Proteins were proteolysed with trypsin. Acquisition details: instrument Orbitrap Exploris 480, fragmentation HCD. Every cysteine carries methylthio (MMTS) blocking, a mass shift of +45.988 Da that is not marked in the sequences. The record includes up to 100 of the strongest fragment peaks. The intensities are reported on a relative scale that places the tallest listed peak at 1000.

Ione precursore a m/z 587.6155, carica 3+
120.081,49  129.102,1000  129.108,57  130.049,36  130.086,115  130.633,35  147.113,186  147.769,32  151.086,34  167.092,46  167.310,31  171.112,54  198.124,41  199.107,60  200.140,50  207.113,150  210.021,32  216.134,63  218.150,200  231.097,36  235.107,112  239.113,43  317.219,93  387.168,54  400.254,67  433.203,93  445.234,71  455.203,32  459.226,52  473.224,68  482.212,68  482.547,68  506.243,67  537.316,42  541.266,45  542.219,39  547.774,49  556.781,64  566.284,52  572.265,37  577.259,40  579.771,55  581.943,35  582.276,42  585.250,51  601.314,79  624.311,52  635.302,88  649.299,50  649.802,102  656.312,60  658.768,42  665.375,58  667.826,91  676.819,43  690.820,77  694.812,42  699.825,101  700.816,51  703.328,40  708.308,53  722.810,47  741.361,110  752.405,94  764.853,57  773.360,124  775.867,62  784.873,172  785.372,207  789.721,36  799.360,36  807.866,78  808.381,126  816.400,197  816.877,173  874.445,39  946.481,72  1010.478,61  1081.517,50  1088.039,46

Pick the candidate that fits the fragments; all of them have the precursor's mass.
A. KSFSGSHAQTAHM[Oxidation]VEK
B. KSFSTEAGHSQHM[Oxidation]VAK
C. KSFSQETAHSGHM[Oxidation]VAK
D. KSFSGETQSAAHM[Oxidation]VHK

Answer: B, KSFSTEAGHSQHM[Oxidation]VAK. Match counts for b and y ions: 7 for A, 18 for B, 13 for C and 8 for D.

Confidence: near certain
What each peak is: {"120.081": "Imm-F", "129.102": "y1-H2O", "130.086": "y1-NH3", "147.113": "y1", "198.124": "b2-H2O", "199.107": "b2-NH3", "200.140": "y2-H2O", "216.134": "b2", "218.150": "y2", "317.219": "y3", "400.254": "y4-CH4SO", "433.203": "b4-NH3", "455.203": "internal HM[Oxidation]VA", "473.224": "b9++", "537.316": "y5-CH4SO", "541.266": "y10++", "566.284": "parent-CH4SO+++", "572.265": "b11-NH3++", "581.943": "parent-NH3+++", "582.276": "parent-NH3+++ isotope", "601.314": "y5", "624.311": "y12-CH4SO++", "649.299": "b12++", "656.312": "y12++", "665.375": "y6-CH4SO", "667.826": "y13-CH4SO++", "690.820": "y13-H2O++", "699.825": "y13++", "722.810": "b13++", "741.361": "y14-CH4SO++", "752.405": "y7-CH4SO", "764.853": "y14-NH3++", "773.360": "y14++", "784.873": "y15-CH4SO++", "785.372": "y15-CH4SO++ isotope", "799.360": "b15-NH3++", "807.866": "b15++", "808.381": "b8", "816.400": "y7", "816.877": "y15++", "946.481": "y9-CH4SO", "1010.478": "y9", "1081.517": "y10"}